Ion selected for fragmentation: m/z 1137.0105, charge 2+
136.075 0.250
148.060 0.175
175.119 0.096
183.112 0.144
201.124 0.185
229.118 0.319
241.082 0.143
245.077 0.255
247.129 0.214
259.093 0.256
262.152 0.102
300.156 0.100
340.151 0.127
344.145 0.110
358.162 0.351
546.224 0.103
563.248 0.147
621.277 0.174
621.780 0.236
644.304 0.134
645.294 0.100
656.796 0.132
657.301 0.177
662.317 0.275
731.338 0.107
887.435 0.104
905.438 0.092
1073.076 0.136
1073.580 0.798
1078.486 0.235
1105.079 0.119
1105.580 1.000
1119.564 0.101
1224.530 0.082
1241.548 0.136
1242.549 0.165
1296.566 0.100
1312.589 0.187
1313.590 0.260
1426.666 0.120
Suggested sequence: VN(+0.98)YANVSTNNYALDEVEEVE (0.70); or VNYAN(+0.98)VSTNNYALDEVEEVE (0.15)
Precursor neutral mass: 2272.006 Da
Fragment assignments, taking the likeliest candidate: y3-H2O = 358.16, y2-H2O = 229.12, b6 = 662.32, b12 13C = 1313.59, immonium Y = 136.08, b10 = 1078.49, y2 = 247.13, b12 = 1312.59, y1 = 148.06, b11 13C = 1242.55, b5 = 563.25, b11 = 1241.55, b6-H2O = 644.30, internal DEV = 344.15, b7-H2O = 731.34, b5-NH3 = 546.22, b6-NH3 = 645.29, internal ALD = 300.16, b11-NH3 = 1224.53

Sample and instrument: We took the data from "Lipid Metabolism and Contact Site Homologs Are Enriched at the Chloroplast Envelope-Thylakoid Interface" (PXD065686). The sample derives from Lathyrus oleraceus. Sample conditions: material: chloroplast membrane fraction; extract: sucrose gradient membrane fraction, in-gel tryptic digest. The peptides come from proteins digested with trypsin. The peptides were measured on Orbitrap Eclipse.